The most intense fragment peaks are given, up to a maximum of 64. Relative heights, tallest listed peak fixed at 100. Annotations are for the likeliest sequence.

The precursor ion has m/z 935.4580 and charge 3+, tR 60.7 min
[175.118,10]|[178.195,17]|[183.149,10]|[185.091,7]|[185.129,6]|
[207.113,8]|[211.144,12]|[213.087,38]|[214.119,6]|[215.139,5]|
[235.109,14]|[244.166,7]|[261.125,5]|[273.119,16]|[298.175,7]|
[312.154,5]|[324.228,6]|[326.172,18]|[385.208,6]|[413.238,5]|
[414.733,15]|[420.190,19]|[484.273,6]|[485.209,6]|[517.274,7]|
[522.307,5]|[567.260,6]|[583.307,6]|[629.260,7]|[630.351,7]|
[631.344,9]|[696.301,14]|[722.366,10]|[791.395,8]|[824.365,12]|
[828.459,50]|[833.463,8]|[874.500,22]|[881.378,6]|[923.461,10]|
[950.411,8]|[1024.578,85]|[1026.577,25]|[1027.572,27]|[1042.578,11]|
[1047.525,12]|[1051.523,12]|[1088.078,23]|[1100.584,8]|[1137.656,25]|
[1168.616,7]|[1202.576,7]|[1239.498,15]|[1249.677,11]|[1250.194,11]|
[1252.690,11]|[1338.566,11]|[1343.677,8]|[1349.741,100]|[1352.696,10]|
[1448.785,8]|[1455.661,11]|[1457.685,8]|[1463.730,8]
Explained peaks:
175.118 y1
517.274 y5
630.351 y6
828.459 y8
414.733 y8++
1024.578 y10
1137.656 y11
1252.690 y12
1349.741 y13
1448.785 y14
273.119 b2
420.190 b3
567.260 b4
696.301 b5
824.365 b6
881.378 b7
1455.661 b13
207.113 y4-NH3++
950.411 b8-H2O
1239.498 b11-H2O
1338.566 b12-H2O
183.149 int LP-CO
185.091 int PS
211.144 int LP
213.087 int PD
215.139 int TI
298.175 int VPT
312.154 int VPD
326.172 int PDL
Proposed peptide: [+57.0215]-SQFFEQGSSDSVVPDLPVPTISAPSR
Estimated probability: 35%
Other contenders: something unlisted (65%)
Neutral mass: 2803.352 Da

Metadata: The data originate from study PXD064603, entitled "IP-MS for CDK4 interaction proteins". Species sampled: Homo sapiens. Sample conditions: strain: HEK-293T; material: cells; genotype: Flag empty vector; treatment: anti-Flag immunoprecipitation; time: 48 h after transfection; extract: Flag M2-agarose pull-down, SDS-PAGE. Digested with trypsin. Instrument = Orbitrap Fusion Lumos; fragmentation = HCD.